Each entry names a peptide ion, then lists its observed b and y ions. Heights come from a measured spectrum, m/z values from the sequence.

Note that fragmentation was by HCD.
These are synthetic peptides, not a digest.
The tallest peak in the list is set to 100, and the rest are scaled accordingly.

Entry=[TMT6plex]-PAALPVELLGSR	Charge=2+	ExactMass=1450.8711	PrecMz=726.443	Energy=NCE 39
#            m/z          相対強度         帰属
1            1190.73      1.0          b10
2            1133.71      3.0          b9
3            1125.66      11.0         y11
4            1054.63      17.0         y10
5            1020.63      11.0         b8
6            983.59       16.0         y9
7            907.55       34.0         b7
8            870.50       65.0         y8
9            778.50       16.0         b6
10           773.45       4.0          y7
11           679.43       3.0          b5
12           674.38       4.0          y6
13           582.38       98.0         b4
14           545.34       41.0         y5
15           469.30       100.0        b3
16           432.26       9.0          y4
17           398.26       49.0         b2
18           327.22       3.0          b1
19           319.17       10.0         y3
20           262.15       4.0          y2
21           175.12       29.0         y1

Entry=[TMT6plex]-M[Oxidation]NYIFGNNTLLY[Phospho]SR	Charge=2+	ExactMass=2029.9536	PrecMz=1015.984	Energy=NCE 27
#            m/z          相対強度         帰属
1            1654.76      20.0         y13
2            1540.72      12.0         y12
3            1413.70      21.0         b10
4            1377.66      33.0         y11
5            1300.62      15.0         b9
6            1264.57      88.0         y10
7            1117.50      93.0         y9
8            1085.53      19.0         b7
9            1060.48      20.0         y8
10           971.49       28.0         b6
11           946.44       39.0         y7
12           914.46       74.0         b5
13           832.40       20.0         y6
14           767.40       100.0        b4
15           731.35       31.0         y5
16           654.31       64.0         b3
17           618.26       62.0         y4
18           505.18       88.0         y3
19           491.25       39.0         b2
20           377.21       77.0         b1
21           262.15       58.0         y2
22           175.12       78.0         y1

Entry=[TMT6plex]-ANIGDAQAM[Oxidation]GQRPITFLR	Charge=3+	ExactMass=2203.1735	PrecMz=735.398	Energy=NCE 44
#            m/z          相対強度         帰属
1            970.52       7.0          b8
2            899.48       13.0         b7
3            771.42       24.0         b6
4            746.46       53.0         y6
5            700.38       100.0        b5
6            649.40       6.0          y5
7            585.36       15.0         b4
8            544.32       9.0          y9^2
9            536.32       14.0         y4
10           528.33       22.0         b3
11           515.81       2.0          y8^2
12           451.78       1.0          y7^2
13           435.27       8.0          y3
14           415.25       61.0         b2
15           373.73       3.0          y6^2
16           301.21       41.0         b1
17           288.20       6.0          y2
18           175.12       70.0         y1

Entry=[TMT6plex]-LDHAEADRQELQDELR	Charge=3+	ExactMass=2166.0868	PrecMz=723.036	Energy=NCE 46
#            m/z          相対強度         帰属
1            1030.52      6.0          y8
2            981.48       6.0          b7
3            902.46       7.0          y7
4            875.93       3.0          b13^2
5            866.46       3.0          b6
6            855.41       6.0          y14^2
7            795.42       8.0          b5
8            773.42       12.0         y6
9            697.85       6.0          b10^2
10           686.84       2.0          y11^2
11           666.38       10.0         b4
12           660.33       5.0          y5
13           595.34       26.0         b3
14           593.81       5.0          y9^2
15           569.30       5.0          b8^2
16           532.27       7.0          y4
17           491.25       4.0          b7^2
18           458.28       100.0        b2
19           433.73       4.0          b6^2
20           417.25       33.0         y3
21           398.21       13.0         b5^2
22           343.25       18.0         b1
23           333.69       11.0         b4^2
24           298.17       37.0         b3^2
25           288.20       61.0         y2
26           175.12       83.0         y1

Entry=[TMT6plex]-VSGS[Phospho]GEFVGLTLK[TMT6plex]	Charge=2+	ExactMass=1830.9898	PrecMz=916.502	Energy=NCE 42
#            m/z          相対強度         帰属
1            1192.71      3.0          y9
2            1006.65      6.0          y7
3            859.58       11.0         y6
4            826.35       4.0          b6
5            760.51       41.0         y5
6            703.49       11.0         y4
7            590.41       37.0         y3
8            489.36       40.0         y2
9            473.29       18.0         b3
10           416.27       34.0         b2
11           376.28       100.0        y1
12           329.24       75.0         b1

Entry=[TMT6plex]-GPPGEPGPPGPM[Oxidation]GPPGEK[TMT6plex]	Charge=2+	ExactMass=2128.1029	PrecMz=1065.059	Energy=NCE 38
#            m/z          相対強度         帰属
1            1462.76      2.0          y13
2            1308.68      4.0          y11
3            1211.63      3.0          y10
4            1169.62      2.0          b11
5            1114.58      2.0          y9
6            1072.56      9.0          b10
7            1057.55      3.0          y8
8            1015.54      1.0          b9
9            921.97       1.0          y17^2
10           918.49       7.0          b8
11           821.44       33.0         b7
12           813.47       38.0         y6
13           764.41       8.0          b6
14           756.45       57.0         y5
15           731.88       3.0          y13^2
16           667.36       100.0        b5
17           659.39       27.0         y4
18           654.84       8.0          y11^2
19           606.32       4.0          y10^2
20           562.34       8.0          y3
21           538.32       22.0         b4
22           505.32       7.0          y2
23           481.30       1.0          b3
24           384.24       20.0         b2
25           376.28       38.0         y1
26           287.19       48.0         b1

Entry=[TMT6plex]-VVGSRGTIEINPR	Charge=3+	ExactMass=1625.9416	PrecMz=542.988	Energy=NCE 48
#            m/z          相対強度         帰属
1            1199.65      3.2          y11
2            899.49       34.9         y8
3            842.47       14.3         y7
4            741.43       25.4         y6
5            726.92       3.2          b12^2
6            678.40       7.9          b11^2
7            649.86       7.9          y12^2
8            628.34       49.2         y5
9            621.37       4.8          b10^2
10           600.33       3.2          y11^2
11           572.36       25.4         b4
12           564.83       73.0         b9^2
13           528.30       3.2          y9^2
14           500.31       33.3         b8^2
15           499.30       66.7         y4
16           485.33       47.6         b3
17           443.77       23.8         b7^2
18           428.31       52.4         b2
19           393.25       3.2          b6^2
20           386.21       23.8         y3
21           364.73       14.3         b5^2
22           329.24       100.0        b1
23           272.17       82.5         y2
24           175.12       76.2         y1